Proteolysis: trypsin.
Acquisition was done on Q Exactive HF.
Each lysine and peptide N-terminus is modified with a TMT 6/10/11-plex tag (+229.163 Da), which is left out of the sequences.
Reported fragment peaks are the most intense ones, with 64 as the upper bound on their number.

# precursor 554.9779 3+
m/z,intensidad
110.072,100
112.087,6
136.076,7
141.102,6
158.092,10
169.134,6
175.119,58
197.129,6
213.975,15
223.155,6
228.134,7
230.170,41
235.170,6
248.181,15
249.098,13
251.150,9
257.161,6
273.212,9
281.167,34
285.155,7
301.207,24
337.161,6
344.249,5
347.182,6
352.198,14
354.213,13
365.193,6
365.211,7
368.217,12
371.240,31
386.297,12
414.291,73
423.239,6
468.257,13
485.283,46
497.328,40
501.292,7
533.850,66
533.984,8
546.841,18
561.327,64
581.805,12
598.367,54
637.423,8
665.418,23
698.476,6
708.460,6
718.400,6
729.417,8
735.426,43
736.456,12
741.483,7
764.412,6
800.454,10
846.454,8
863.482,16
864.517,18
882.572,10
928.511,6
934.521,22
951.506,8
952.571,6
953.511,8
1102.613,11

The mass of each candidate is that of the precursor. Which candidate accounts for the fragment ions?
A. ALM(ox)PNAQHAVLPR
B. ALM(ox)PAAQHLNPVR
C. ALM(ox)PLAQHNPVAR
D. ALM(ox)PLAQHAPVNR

Answer B: ALM(ox)PAAQHLNPVR. b and y ions matched in the spectrum: 5 for A, 15 for B, 6 for C and 7 for D.

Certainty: 99%
Interpreted peaks: {"Imm-H": 110.072, "b2": 414.291, "b3": 561.327, "y1": 175.119, "y5": 598.367, "y4": 485.283, "y6": 735.426, "whole tag": 230.170, "b3-CH4SO": 497.328, "y3": 371.240, "b1": 301.207, "b5-CH4SO": 665.418, "y8": 934.521, "b7-CH4SO": 864.517, "y7": 863.482, "y3-NH3": 354.213, "y4-NH3": 468.257, "y6^2": 368.217, "a2": 386.297, "b6-CH4SO": 736.456, "y10": 1102.613, "b6": 800.454, "y1-NH3": 158.092, "a1": 273.212, "int HL": 251.150, "b5": 729.417, "y7-NH3": 846.454, "int LN": 228.134, "Imm-R-NH3": 112.087, "b7": 928.511, "int PV": 197.129, "int HL-CO": 223.155, "int HLN": 365.193, "int PV-CO": 169.134, "y2-NH3": 257.161, "y6-NH3": 718.400, "int AQH": 337.161}